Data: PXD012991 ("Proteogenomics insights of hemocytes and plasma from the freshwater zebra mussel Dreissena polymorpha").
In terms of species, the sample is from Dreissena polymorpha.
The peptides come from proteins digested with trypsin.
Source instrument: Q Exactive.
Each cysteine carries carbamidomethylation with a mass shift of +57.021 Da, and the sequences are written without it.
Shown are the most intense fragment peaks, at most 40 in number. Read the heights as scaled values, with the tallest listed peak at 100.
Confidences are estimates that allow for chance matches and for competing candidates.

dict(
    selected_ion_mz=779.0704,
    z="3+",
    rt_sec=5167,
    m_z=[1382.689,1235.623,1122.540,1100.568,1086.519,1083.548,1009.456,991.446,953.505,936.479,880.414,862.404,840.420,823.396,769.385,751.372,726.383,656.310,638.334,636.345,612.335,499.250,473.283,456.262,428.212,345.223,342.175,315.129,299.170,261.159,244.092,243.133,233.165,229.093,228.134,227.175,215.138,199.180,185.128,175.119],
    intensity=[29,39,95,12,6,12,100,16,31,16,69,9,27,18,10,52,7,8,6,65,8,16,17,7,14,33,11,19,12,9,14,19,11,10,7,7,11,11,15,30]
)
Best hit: AINEALNNLFILEEDYQGLR
ID confidence: secure, 99%
Could also be: -
Chemical formula: C104H163N27O34; Precursor mass error: +1.6 ppm; Intensity explained: 96%; Bond coverage: 17 of 19; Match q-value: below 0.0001; From protein: Clathrin heavy chain (DPMN_010657, A0A9D4N2J7); Species: Dreissena polymorpha; Measured neutral mass: 2334.189 Da; Stretches of unproven order: A1-I2, G18-L19
Fragment ions: 175.119 = y_1+, 185.128 = b_2+, 199.180 = IL-CO internal, 215.138 = LE-CO internal, 227.175 = IL internal, 228.134 = IN internal, 229.093 = NN internal, 233.165 = LF-CO internal, 243.133 = LE internal, 244.092 = NE internal, 261.159 = LF internal, 299.170 = b_3+, 315.129 = NEA internal, 342.175 = LNN internal, 345.223 = y_3+, 428.212 = b_4+, 473.283 = y_4+, 499.250 = b_5+, 612.335 = b_6+, 636.345 = y_5+, 726.383 = b_7+, 751.372 = y_6+, 823.396 = b_8-NH3+, 840.420 = b_8+, 862.404 = y_7-H2O+, 880.414 = y_7+, 936.479 = b_9-NH3+, 953.505 = b_9+, 991.446 = y_8-H2O+, 1009.456 = y_8+, 1083.548 = b_10-NH3+, 1100.568 = b_10+, 1122.540 = y_9+, 1235.623 = y_10+, 1382.689 = y_11+